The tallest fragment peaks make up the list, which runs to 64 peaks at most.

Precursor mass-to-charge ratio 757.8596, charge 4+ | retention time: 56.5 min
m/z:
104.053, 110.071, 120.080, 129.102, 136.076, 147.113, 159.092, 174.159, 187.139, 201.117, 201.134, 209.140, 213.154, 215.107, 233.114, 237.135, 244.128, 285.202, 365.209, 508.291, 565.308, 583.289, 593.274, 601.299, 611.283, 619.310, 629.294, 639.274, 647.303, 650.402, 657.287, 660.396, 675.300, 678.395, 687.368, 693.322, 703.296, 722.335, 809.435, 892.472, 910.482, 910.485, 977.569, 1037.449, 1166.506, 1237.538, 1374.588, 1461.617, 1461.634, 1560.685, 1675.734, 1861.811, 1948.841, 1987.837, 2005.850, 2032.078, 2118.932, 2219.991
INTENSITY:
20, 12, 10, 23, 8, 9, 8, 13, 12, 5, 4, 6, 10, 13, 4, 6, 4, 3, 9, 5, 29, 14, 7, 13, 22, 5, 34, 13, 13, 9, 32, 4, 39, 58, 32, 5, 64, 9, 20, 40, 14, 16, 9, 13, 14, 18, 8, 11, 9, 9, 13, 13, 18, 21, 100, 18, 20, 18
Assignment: HVSLAGLMTIGSWDVSHAEGEENQDFAK (99%)
Modified residues: none | Calculated mass: 3027.4032 Da | Matched intensity: 56% | Bond coverage: 18 of 27 | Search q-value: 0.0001 | Order not fixed by the main ion series: H1-V2, S3-A5, G20-E22, N23-A27
Peak identities:
2005.85	y18
678.40	b7
892.47	b9-H2O
565.31	b6
129.10	y1-H2O
1987.84	y18-H2O
2118.93	y19
104.05	M immonium
809.44	b8
2219.99	y20
1237.54	y11
1948.84	y17
910.48	b9
1166.51	y10
1037.45	y9
1675.73	y15
1861.81	y16
110.07	H immonium
1461.62	y13
120.08	F immonium
147.11	y1
722.34	y6
650.40	a7
1560.69	y14
1374.59	y12
159.09	W immonium
209.14	a2
237.14	b2
508.29	b5
660.40	b7-H2O

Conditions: The proteins were cleaved with trypsin.